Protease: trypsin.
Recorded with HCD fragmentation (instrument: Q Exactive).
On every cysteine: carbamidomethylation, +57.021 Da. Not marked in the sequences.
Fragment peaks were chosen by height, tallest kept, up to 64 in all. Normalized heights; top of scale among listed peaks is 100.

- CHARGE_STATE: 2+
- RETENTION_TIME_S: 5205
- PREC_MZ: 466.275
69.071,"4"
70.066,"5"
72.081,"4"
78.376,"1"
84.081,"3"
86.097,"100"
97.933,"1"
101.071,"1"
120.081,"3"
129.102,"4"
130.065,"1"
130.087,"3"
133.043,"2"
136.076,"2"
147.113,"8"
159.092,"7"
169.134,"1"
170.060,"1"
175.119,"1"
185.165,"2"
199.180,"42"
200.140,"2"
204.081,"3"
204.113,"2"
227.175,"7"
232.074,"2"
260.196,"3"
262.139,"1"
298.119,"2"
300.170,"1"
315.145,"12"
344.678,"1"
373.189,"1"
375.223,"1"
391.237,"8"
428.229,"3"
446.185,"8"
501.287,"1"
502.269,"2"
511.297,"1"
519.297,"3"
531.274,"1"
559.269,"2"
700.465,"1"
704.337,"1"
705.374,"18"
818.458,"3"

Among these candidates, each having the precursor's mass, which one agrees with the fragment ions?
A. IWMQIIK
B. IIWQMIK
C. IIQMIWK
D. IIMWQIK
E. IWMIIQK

Final answer: B, IIWQMIK.

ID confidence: confident
Marked peaks: 84.081 is immonium K-NH3; 86.097 is immonium L/I; 101.071 is immonium Q; 129.102 is y1-H2O; 130.087 is y1-NH3; 147.113 is y1; 159.092 is immonium W; 199.180 is a2; 227.175 is b2; 260.196 is y2; 300.170 is int. IW; 315.145 is int. WQ; 344.678 is y5-NH3++; 373.189 is int. QMI; 391.237 is y3; 428.229 is int. IWQ; 446.185 is int. WQM; 501.287 is y4-H2O; 502.269 is y4-NH3; 519.297 is y4; 559.269 is int. IWQM; 705.374 is y5; 818.458 is y6